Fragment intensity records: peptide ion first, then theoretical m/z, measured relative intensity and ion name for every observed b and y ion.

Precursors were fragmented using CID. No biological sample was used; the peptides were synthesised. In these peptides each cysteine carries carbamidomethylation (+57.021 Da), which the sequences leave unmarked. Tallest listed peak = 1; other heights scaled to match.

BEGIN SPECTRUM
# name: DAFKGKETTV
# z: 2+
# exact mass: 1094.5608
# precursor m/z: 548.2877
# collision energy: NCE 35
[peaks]
187.071:0.10 [b_2]
219.134:0.18 [y_2]
260.132:0.02 [b_5 2+]
289.163:0.28 [y_5 2+]
320.182:0.05 [y_3]
324.179:0.01 [b_6 2+]
334.140:0.17 [b_3]
381.721:0.12 [y_7 2+]
388.701:0.03 [b_7 2+]
439.224:0.09 [b_8 2+]
449.224:0.10 [y_4]
455.256:0.62 [y_8 2+]
462.235:0.23 [b_4]
489.748:0.60 [b_9 2+]
490.774:0.99 [y_9 2+]
519.256:0.09 [b_5]
577.319:0.07 [y_5]
634.341:1.00 [y_6]
647.351:0.12 [b_6]
762.436:0.39 [y_7]
776.394:0.13 [b_7]
877.441:0.19 [b_8]
909.504:0.09 [y_8]
978.489:0.06 [b_9]
980.541:0.02 [y_9]
END SPECTRUM

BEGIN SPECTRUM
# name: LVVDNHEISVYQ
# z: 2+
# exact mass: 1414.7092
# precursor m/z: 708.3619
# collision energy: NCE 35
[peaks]
213.160:0.01 [b_2]
310.140:0.72 [y_2]
312.228:0.01 [b_3]
404.203:0.01 [b_7 2+]
409.208:0.04 [y_3]
427.255:0.01 [b_4]
438.217:0.01 [y_7 2+]
495.238:0.01 [y_8 2+]
496.240:0.21 [y_4]
504.261:0.02 [b_9 2+]
541.298:0.01 [b_5]
552.751:0.01 [y_9 2+]
553.796:0.05 [b_10 2+]
602.286:0.10 [y_10 2+]
609.324:0.03 [y_5]
635.327:0.07 [b_11 2+]
651.820:0.01 [y_11 2+]
678.357:0.02 [b_6]
738.367:0.01 [y_6]
807.400:0.03 [b_7]
875.426:0.01 [y_7]
920.484:0.53 [b_8]
989.469:0.05 [y_8]
1007.516:0.14 [b_9]
1104.496:0.06 [y_9]
1106.584:1.00 [b_10]
1203.564:0.06 [y_10]
1269.647:0.56 [b_11]
1302.632:0.01 [y_11]
END SPECTRUM

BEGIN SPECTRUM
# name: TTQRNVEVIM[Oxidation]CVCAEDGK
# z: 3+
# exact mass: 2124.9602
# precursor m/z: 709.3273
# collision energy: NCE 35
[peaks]
204.134:0.02 [y_2]
224.606:0.01 [y_4 2+]
244.135:0.05 [b_4 2+]
260.124:0.02 [y_5 2+]
301.156:0.04 [b_5 2+]
319.161:0.16 [y_3]
331.161:0.02 [b_3]
340.139:0.02 [y_6 2+]
350.690:0.02 [b_6 2+]
415.212:0.07 [b_7 2+]
448.204:0.19 [y_4]
464.746:0.32 [b_8 2+]
469.689:0.10 [y_8 2+]
487.262:0.03 [b_4]
519.241:0.26 [y_5]
521.288:0.21 [b_9 2+]
543.207:0.37 [y_9 2+]
594.806:0.43 [b_10 2+]
599.749:0.46 [y_10 2+]
601.305:0.04 [b_5]
649.283:0.19 [y_11 2+]
674.821:0.32 [b_11 2+]
679.272:0.92 [y_6]
700.374:1.00 [b_6]
724.355:0.20 [b_12 2+]
763.338:0.04 [y_13 2+]
778.340:0.24 [y_7]
804.371:0.25 [b_13 2+]
820.360:0.05 [y_14 2+]
829.416:0.20 [b_7]
839.889:0.26 [b_14 2+]
898.410:0.08 [y_15 2+]
904.410:0.45 [b_15 2+]
928.485:0.42 [b_8]
938.371:0.44 [y_8]
961.924:0.42 [b_16 2+]
962.440:0.37 [y_16 2+]
990.435:0.10 [b_17 2+]
1012.964:0.04 [y_17 2+]
1041.569:0.30 [b_9]
1085.406:0.48 [y_9]
1188.604:0.07 [b_10]
1198.490:0.10 [y_10]
1297.558:0.03 [y_11]
1348.635:0.01 [b_11]
1426.601:0.01 [y_12]
1447.703:0.03 [b_12]
END SPECTRUM

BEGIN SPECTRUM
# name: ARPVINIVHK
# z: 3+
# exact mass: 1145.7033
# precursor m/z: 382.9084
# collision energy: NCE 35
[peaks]
142.589:0.01 [y_2 2+]
192.124:0.01 [y_3 2+]
325.198:0.02 [b_3]
362.229:0.05 [y_6 2+]
383.240:0.04 [y_3]
424.267:1.00 [b_4]
496.324:0.35 [y_4]
500.806:0.10 [b_9 2+]
537.351:0.40 [b_5]
538.340:0.16 [y_9 2+]
610.367:0.51 [y_5]
651.394:0.36 [b_6]
723.451:0.02 [y_6]
764.478:0.04 [b_7]
822.520:0.01 [y_7]
863.546:0.04 [b_8]
919.572:0.01 [y_8]
END SPECTRUM

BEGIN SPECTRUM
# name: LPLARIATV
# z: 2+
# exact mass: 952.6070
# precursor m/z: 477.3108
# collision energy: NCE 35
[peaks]
211.144:0.08 [b_2]
219.134:0.12 [y_2]
276.187:0.01 [b_5 2+]
280.182:0.01 [y_5 2+]
290.171:0.01 [y_3]
324.228:0.03 [b_3]
332.729:0.01 [b_6 2+]
368.247:0.04 [b_7 2+]
372.242:0.06 [y_7 2+]
395.265:0.02 [b_4]
403.255:0.02 [y_4]
418.771:0.11 [b_8 2+]
420.769:1.00 [y_8 2+]
551.366:0.03 [b_5]
559.356:0.04 [y_5]
630.393:0.13 [y_6]
664.450:0.04 [b_6]
735.488:0.19 [b_7]
743.477:0.25 [y_7]
836.535:0.05 [b_8]
840.530:0.07 [y_8]
END SPECTRUM

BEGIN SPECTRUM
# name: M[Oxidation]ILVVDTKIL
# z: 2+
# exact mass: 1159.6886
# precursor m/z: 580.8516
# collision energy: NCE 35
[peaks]
245.186:0.07 [y_2]
261.127:0.09 [b_2]
295.181:0.01 [y_5 2+]
344.716:0.02 [y_6 2+]
373.281:0.01 [y_3]
374.211:0.13 [b_3]
394.250:0.01 [y_7 2+]
458.762:0.25 [b_8 2+]
473.279:0.14 [b_4]
474.329:0.06 [y_4]
515.304:1.00 [b_9 2+]
572.348:0.26 [b_5]
589.356:0.05 [y_5]
687.375:0.04 [b_6]
688.424:0.16 [y_6]
787.492:0.13 [y_7]
788.422:0.06 [b_7]
900.576:0.14 [y_8]
916.517:0.30 [b_8]
1013.661:0.01 [y_9]
1029.601:0.09 [b_9]
END SPECTRUM

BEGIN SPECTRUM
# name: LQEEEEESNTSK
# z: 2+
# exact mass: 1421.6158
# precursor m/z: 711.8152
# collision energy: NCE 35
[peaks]
234.145:0.03 [y_2]
242.150:0.23 [b_2]
335.193:0.06 [y_3]
371.193:0.09 [b_3]
449.235:0.09 [y_4]
500.235:0.08 [b_4]
526.723:0.01 [y_9 2+]
536.267:0.25 [y_5]
591.244:0.01 [y_10 2+]
629.278:0.10 [b_5]
655.273:0.12 [y_11 2+]
665.310:0.24 [y_6]
758.320:0.08 [b_6]
794.353:0.28 [y_7]
887.363:0.12 [b_7]
923.395:0.31 [y_8]
974.395:0.05 [b_8]
1052.438:0.31 [y_9]
1088.438:0.04 [b_9]
1181.480:1.00 [y_10]
1189.485:0.04 [b_10]
1276.518:0.03 [b_11]
1309.539:0.01 [y_11]
END SPECTRUM

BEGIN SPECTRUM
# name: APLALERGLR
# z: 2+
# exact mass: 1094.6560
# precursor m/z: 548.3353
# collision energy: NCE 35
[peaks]
169.097:0.13 [b_2]
175.119:0.51 [y_1]
282.181:0.40 [b_3]
288.203:0.16 [y_2]
345.224:0.51 [y_3]
353.218:0.23 [b_4]
372.230:0.23 [y_6 2+]
376.227:0.06 [b_7 2+]
407.748:0.36 [y_7 2+]
461.279:0.23 [b_9 2+]
464.290:0.46 [y_8 2+]
466.302:0.29 [b_5]
501.326:0.78 [y_4]
512.817:0.73 [y_9 2+]
595.345:0.48 [b_6]
630.368:0.12 [y_5]
743.452:0.17 [y_6]
751.446:0.26 [b_7]
808.468:0.20 [b_8]
814.489:0.24 [y_7]
921.552:1.00 [b_9]
927.573:0.12 [y_8]
1024.626:0.01 [y_9]
END SPECTRUM

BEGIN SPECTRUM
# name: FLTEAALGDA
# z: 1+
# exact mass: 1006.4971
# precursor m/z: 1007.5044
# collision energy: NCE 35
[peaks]
362.207:0.01 [b_3]
375.187:0.05 [y_4]
446.225:0.06 [y_5]
491.250:0.04 [b_4]
517.262:0.09 [y_6]
562.287:0.09 [b_5]
633.324:0.50 [b_6]
646.304:0.03 [y_7]
746.408:0.82 [b_7]
747.352:0.11 [y_8]
803.430:0.32 [b_8]
860.436:0.02 [y_9]
918.457:1.00 [b_9]
END SPECTRUM